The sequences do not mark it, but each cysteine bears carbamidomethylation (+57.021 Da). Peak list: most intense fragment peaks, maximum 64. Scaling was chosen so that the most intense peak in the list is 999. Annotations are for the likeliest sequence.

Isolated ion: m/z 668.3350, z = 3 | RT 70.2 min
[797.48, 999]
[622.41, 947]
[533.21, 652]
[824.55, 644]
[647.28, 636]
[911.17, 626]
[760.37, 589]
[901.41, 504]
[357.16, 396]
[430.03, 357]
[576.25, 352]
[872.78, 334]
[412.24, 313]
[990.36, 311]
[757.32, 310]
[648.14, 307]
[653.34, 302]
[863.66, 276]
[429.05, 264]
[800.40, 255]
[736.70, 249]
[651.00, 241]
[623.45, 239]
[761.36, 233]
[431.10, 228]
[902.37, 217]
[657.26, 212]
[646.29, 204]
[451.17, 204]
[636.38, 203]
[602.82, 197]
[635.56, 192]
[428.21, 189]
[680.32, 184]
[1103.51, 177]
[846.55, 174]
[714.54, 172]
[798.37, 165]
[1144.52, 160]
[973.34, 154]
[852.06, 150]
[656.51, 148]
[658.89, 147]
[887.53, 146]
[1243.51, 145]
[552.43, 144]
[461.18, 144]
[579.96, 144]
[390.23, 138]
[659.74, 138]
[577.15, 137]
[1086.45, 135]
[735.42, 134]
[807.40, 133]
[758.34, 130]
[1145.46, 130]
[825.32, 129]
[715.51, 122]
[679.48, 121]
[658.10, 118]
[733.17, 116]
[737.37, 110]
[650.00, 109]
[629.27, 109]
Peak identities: 390.23 y3, 428.21 b3, 461.18 y4, 576.25 y5, 577.15 y5 iso1, 622.41 b11(2+), 629.27 y6-H2O, 647.28 y6, 648.14 y6 iso1, 714.54 b13(2+), 757.32 b6, 758.34 b6 iso1, 760.37 y7, 761.36 y7 iso1, 807.40 b15(2+), 973.34 y9, 1144.52 b10, 1243.51 b11
ID: WLQEAETTANVLADASQR (0.99)
Modified residues: none
Formula: C85H135N25O31
Monoisotopic mass: 2001.9756 Da
Mass error: +3.8 ppm
Explained intensity: 30%
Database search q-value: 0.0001
Protein match: Utrophin (Utrn, E9Q6R7)
Taxon: Mus musculus
Residues whose order the peaks leave open: W1-Q3, E4-E6, T7-A9, S16-R18

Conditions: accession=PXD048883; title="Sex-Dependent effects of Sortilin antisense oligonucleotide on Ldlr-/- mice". Derived from Mus musculus. Recorded for this sample: material: aortic arch; genotype: Ldlr knockout; medium: high-fat diet; time: 15 weeks of treatment; treatment: control antisense oligonucleotide (ASO-CT). Protease for the digest: trypsin. Fragment spectra were generated by CID and measured on Orbitrap Fusion Lumos. Fragment m/z values are accurate only to about 0.5.